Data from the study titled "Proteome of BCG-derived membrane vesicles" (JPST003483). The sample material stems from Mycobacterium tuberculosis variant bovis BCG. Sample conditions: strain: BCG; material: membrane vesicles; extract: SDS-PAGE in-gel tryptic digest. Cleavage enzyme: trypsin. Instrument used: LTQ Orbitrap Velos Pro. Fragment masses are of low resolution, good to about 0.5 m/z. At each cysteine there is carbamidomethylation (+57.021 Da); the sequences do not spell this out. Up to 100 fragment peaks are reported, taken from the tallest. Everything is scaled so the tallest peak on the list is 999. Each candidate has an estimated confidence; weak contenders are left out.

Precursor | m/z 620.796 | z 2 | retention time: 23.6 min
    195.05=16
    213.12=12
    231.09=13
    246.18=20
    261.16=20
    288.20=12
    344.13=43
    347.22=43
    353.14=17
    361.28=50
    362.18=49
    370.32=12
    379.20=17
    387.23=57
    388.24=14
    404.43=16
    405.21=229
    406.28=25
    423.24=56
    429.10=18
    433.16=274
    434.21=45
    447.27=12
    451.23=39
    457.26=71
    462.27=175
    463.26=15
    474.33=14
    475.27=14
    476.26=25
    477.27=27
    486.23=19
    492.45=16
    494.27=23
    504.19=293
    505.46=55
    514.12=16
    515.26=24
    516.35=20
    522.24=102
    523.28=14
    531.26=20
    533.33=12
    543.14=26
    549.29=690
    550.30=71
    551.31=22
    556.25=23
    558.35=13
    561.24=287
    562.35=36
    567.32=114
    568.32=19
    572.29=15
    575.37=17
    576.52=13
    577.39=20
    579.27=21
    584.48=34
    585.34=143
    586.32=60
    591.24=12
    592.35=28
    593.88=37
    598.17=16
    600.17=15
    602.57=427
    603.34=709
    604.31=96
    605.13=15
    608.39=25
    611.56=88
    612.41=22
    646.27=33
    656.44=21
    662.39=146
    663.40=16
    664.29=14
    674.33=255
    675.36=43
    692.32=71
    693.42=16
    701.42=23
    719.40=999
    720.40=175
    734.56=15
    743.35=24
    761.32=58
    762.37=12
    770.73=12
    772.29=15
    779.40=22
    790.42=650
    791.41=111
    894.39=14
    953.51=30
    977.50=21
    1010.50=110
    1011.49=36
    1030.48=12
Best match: ETGYAGLSDTAR, near certain
Mods: none
Molecular formula: C51H81N15O21
Calculated mass: 1239.5731 Da
Bonds covered: 9 of 11
Taxon: Mycobacterium tuberculosis
Order not fixed by the main ion series: T10-R12
Fragment matches:
347.22  y3
423.24  a4
433.16  b4-H2O
451.23  b4
462.27  y4
463.26  y4 isotope
477.27  y9 2+
494.27  a5
504.19  b5-H2O
522.24  b5
523.28  b5 isotope
531.26  y5-H2O
549.29  y5
550.30  y5 isotope
556.25  y11 2+
561.24  b6-H2O
562.35  b6-H2O isotope
579.27  b6
611.56  prec-H2O 2+
662.39  y6
663.40  y6 isotope
674.33  b7-H2O
675.36  b7-H2O isotope
692.32  b7
693.42  b7 isotope
701.42  y7-H2O
719.40  y7
720.40  y7 isotope
761.32  b8-H2O
762.37  b8-H2O isotope
779.40  b8
790.42  y8
791.41  y8 isotope
953.51  y9
977.50  b10-H2O
1010.50  y10
1011.49  y10 isotope